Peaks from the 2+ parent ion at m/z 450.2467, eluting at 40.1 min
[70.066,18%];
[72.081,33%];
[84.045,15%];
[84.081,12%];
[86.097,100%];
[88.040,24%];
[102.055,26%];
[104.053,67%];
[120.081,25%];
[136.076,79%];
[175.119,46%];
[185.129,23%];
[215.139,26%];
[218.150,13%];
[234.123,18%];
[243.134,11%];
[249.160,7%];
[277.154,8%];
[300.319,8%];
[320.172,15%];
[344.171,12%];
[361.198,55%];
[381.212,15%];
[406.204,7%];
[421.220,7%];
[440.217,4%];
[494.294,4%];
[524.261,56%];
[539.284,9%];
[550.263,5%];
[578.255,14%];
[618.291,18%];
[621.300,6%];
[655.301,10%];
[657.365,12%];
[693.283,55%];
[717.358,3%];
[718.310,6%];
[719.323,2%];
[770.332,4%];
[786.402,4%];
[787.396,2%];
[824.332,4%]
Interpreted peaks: 218.150 is y2, 381.212 is y3, 494.294 is y4, 657.365 is y5, 786.402 is y6, 243.134 is b2, 215.139 is a2, 440.217 is YIY internal, 84.045 is Imm-E-18, 84.081 is Imm-K-17, 86.097 is Imm-L/I, 102.055 is Imm-E, 136.076 is Imm-Y
Match: LEYIYAK
Confidence: 99%
Also possible: none
Precursor error: -1.3 ppm; Intensity explained: 36%; From protein: MAX gene-associated protein (Mga, A2AWL7); Measured neutral mass: 898.479 Da; Residues the ladder does not order: A6-K7
Probable second peptide in the scan: RYEEDMYWR (3+, m/z 449.86): 175.119 is y1, 320.172 is b2, 361.198 is y2, 524.261 is y3, 578.255 is b4, 655.301 is y4, 693.283 is b5, 770.332 is y5

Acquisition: Sampled organism(s): Mus musculus. Sample conditions: material: nuclear extract; extract: GFP-trap immunoprecipitate. Proteins were cut into peptides with trypsin. Note that the data were acquired on Q Exactive HF-X with HCD fragmentation.